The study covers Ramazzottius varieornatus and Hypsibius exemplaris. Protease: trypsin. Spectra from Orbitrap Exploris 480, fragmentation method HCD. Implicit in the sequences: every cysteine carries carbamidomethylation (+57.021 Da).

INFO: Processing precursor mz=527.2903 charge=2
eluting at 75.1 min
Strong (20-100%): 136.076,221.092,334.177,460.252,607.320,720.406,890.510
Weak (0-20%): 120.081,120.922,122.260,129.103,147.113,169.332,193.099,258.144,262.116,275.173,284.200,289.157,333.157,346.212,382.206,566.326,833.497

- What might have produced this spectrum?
  YGLLFGGAQK
Probability correct: 0.99
Alternatives: none

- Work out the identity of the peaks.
  120.081 = imm F | 129.103 = y(1)-H2O+ | 136.076 = imm Y | 147.113 = y(1)+ | 193.099 = a(2)+ | 221.092 = b(2)+ | 258.144 = y(2)-NH3+ | 275.173 = y(2)+ | 284.200 = internal GLL | 333.157 = internal FGGA | 334.177 = b(3)+ | 346.212 = y(3)+ | 460.252 = y(5)+ | 607.320 = y(6)+ | 720.406 = y(7)+ | 833.497 = y(8)+ | 890.510 = y(9)+

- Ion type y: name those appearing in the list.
  y1, y2, y3, y5, y6, y7, y8 and y9.

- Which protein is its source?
  Phosphoserine aminotransferase (RvY_02228-1, A0A1D1UTL1, Ramazzottius varieornatus), residues 205 to 214; number of other genes with the same peptide: 1.

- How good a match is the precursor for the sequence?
  Theoretical m/z = 527.2900, thus error = +0.5 ppm.

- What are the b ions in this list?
  b2 and b3.